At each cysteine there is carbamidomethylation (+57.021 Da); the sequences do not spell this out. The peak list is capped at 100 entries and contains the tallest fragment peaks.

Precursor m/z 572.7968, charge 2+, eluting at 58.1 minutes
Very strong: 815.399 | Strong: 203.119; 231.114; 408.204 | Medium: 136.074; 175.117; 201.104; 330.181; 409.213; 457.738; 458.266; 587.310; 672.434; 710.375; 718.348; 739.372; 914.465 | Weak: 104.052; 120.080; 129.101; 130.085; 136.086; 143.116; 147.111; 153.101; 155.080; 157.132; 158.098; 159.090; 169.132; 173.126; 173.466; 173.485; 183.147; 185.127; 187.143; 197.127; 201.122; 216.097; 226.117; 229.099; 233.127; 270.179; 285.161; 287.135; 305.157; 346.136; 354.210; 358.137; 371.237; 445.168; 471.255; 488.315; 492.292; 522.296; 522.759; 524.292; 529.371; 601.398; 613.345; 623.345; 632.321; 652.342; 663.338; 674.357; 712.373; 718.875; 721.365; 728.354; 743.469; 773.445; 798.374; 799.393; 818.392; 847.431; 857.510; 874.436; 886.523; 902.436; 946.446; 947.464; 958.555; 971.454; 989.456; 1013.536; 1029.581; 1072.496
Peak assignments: [(175.117, "y1 +R"), (371.237, "y3 +PV"), (458.266, "y4 +S"), (587.310, "y5 +E"), (718.348, "y6 +M"), (815.399, "y7 +P"), (408.204, "y7++"), (914.465, "y8 +V"), (457.738, "y8++"), (1013.536, "y9 +V"), (231.114, "b2 +MV"), (330.181, "b3 +V"), (354.210, "y3-NH3"), (798.374, "y7-NH3"), (203.119, "a2"), (169.132, "int(VP-CO)"), (197.127, "int(VP)"), (201.104, "int(PM-CO)"), (229.099, "int(PM)"), (358.137, "int(PME)"), (445.168, "int(PMES)"), (104.052, "Imm-M")]
Suggested sequence: MVVPMESPVR
Assignment confidence: firm
Lower-ranked matches: nothing close
Mods: none | Molecular formula: C49H85N13O14S2 | Theoretical neutral mass: 1143.5780 Da | Error: +0.9 ppm | Share of listed intensity explained: 65% | Cleavages seen: 8 of 9 | Protein match: Cytochrome c oxidase subunit 2 (COX2, H9C4W7) | Protein positions: 142-151

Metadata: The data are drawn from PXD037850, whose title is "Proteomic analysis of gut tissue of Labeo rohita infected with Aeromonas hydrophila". Taxon: Labeo rohita. Conditions of this sample: material: intestine tissue; treatment: vehicle (PBS injection); time: 48 hours post infection. Proteins were proteolysed with trypsin. Setup: Orbitrap Fusion, HCD.